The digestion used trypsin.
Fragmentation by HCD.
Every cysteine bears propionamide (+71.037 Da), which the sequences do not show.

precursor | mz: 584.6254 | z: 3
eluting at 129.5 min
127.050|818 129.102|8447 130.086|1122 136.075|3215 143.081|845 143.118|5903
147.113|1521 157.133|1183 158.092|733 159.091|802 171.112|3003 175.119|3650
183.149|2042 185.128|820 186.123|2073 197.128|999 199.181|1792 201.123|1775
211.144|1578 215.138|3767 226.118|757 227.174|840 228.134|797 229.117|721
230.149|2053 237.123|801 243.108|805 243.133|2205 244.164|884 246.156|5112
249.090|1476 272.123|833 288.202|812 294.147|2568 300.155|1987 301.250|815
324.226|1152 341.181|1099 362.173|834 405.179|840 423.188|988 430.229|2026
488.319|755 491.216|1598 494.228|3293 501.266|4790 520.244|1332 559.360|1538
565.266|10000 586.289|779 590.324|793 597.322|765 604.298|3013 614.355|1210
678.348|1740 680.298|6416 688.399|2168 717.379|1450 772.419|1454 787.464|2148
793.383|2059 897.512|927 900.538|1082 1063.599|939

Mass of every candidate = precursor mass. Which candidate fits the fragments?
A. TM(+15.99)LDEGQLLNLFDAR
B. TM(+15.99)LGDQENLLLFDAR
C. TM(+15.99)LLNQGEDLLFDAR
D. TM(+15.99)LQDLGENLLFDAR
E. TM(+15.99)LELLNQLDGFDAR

Selected: E, TM(+15.99)LELLNQLDGFDAR. The b and y ions that match come to 4 for A, 4 for B, 4 for C, 4 for D and 10 for E.

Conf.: almost certain, 99%
Marked peaks: y1-NH3 = 158.09, y1 = 175.12, y2 = 246.16, b2 = 249.09, b3 = 362.17, b4 = 491.22, y5 = 565.27, b5-H2O = 586.29, b5 = 604.30, y6 = 680.30, b6 = 717.38, y7 = 793.38